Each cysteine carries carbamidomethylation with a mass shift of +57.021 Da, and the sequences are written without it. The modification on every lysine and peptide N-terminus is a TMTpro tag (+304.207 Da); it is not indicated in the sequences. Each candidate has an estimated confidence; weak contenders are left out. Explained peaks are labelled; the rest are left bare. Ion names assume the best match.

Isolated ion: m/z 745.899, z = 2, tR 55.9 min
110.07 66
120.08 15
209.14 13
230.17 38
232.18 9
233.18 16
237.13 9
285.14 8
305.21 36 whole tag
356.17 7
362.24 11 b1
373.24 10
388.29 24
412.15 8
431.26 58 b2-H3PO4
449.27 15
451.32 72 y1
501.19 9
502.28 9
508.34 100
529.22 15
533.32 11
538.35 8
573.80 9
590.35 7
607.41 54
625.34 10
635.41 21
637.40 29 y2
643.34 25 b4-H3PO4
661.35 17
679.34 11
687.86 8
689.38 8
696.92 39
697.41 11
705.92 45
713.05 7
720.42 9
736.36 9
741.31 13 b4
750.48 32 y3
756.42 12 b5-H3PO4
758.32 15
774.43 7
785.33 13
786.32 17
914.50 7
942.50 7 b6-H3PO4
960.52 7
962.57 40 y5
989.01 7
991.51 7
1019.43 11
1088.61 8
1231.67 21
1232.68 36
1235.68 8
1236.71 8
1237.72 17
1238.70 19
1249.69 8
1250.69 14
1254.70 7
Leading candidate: GS(ph)PDLWK
Conf.: almost certain
Intensity explained: 27%
Backbone bonds with an ion: 5 of 6
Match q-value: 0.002
Measured neutral mass: 1489.783 Da
Specificity: one end was not made by the enzyme
Order taken from the database: P3-D4

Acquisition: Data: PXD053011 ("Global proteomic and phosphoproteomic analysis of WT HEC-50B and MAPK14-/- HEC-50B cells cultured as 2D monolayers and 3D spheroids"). The sample under study is from Homo sapiens. Conditions of this sample: strain: HEC-50B; material: cells; time: 12 days culture; extract: phosphopeptides (Fe-NTA enrichment); mixed conditions: wild type and MAPK14 knockout, 2D monolayer and 3D spheroid; fraction: 4. The proteins underwent trypsin digestion. Fragmentation was carried out by HCD, with Orbitrap Exploris 480 as the instrument.